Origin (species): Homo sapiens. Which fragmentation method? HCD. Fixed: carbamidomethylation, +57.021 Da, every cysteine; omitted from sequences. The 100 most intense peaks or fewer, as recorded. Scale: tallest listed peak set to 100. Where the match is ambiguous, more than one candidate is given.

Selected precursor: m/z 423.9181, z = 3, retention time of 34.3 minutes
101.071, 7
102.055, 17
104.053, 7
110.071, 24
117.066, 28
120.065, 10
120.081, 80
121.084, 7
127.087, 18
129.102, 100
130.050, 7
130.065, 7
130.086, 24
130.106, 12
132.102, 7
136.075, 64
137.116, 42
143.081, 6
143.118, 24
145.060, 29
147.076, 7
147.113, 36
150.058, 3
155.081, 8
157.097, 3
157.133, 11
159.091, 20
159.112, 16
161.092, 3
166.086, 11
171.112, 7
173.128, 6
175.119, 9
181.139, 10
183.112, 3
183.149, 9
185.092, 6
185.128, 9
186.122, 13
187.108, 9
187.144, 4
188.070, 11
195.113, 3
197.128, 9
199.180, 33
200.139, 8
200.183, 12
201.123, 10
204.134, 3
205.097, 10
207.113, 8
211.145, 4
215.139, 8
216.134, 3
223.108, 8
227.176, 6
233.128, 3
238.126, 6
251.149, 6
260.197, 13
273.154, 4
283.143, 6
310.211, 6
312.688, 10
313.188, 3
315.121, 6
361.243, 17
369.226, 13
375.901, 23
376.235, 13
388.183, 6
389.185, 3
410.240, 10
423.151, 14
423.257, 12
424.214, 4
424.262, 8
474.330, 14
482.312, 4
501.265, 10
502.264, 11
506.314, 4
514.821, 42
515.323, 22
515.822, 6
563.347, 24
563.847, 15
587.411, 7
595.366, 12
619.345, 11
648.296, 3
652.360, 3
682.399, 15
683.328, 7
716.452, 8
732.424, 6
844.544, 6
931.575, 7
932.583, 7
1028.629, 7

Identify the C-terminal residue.
Lysine, i.e. K.

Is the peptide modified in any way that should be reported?
Modifications to report: none.

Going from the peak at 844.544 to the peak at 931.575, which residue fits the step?
The gap equals 87.031 and corresponds to serine (S), which has a residue mass of 87.032.

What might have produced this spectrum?
SGPPSKEILTLK
Assignment confidence: 99%

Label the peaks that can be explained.
102.055,immonium E
117.066,a2+
129.102,y1-H2O+
130.086,y1-NH3+
145.060,b2+
147.113,y1+
260.197,y2+
313.188,internal PSK
361.243,y3+
375.901,y10+++
376.235,y10+++ iso1
410.240,internal PPSK
474.330,y4+
506.314,y9-NH3++
514.821,y9++
515.323,y9++ iso1
515.822,y9++ iso2
563.347,y10++
563.847,y10++ iso1
587.411,y5+
683.328,b7+
716.452,y6+
844.544,y7+
931.575,y8+
932.583,y8+ iso1
1028.629,y9+